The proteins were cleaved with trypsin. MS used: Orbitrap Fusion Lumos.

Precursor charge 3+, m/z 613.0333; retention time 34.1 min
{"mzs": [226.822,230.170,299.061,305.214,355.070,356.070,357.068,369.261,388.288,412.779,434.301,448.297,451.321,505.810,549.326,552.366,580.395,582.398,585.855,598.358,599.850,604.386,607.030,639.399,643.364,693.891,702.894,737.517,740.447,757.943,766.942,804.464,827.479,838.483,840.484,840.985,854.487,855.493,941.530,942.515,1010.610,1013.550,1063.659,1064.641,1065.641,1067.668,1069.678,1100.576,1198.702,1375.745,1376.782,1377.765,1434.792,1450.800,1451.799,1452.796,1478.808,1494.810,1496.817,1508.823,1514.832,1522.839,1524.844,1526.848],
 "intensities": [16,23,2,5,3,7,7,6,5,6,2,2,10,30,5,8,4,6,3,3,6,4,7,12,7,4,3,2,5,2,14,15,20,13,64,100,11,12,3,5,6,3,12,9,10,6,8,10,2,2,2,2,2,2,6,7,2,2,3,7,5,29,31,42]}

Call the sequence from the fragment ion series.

For precursor m/z 613.0333 and charge 3+: neutral mass 1836.078 Da.

Stepping through the y ions from the C-terminus, beginning from water plus a proton (19.018):
y1 451.321: +432.303 = K(+304.21)
y2 552.366: +101.045 = T
y3 639.399: +87.033 = S
y4 740.447: +101.048 = T
y5 827.479: +87.032 = S
y6 942.515: +115.036 = D
y7 1013.550: +71.035 = A
y8 1100.576: +87.026 = S
Spacing between the final y ion and MH+: 736.51 = K(+304.21) with the terminal +304.21

We read the b series from the N-terminus, starting from a proton (1.007):
b1 737.517: +736.510 = K(+304.21) with the terminal +304.21
b ion 1010.610: +273.093 = a gap (could be S + W, in either order)
b ion 1198.702: +188.092 = a gap (could be S + T, in either order)
From: last b ion; to: whole peptide (MH+ - H2O); difference: 620.37 = a stretch that the mass alone does not identify

The matched peptide is [TMTpro]-K[TMTpro]SADSTSTK[TMTpro], calculated mass 1836.077 Da.

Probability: 99%
Interpreted peaks:
505.81	b4^2+
827.48	y5
639.40	y3
1100.58	y8
451.32	y1
552.37	y2
607.03	precursor-18^3+
643.36	b7^2+
1010.61	b4
599.85	b6^2+
369.26	b1^2+
412.78	b2^2+
305.21	cleaved tag
740.45	y4
942.52	y6
549.33	b5^2+
693.89	b8^2+
1013.55	y7
448.30	b3^2+
737.52	b1
1198.70	b6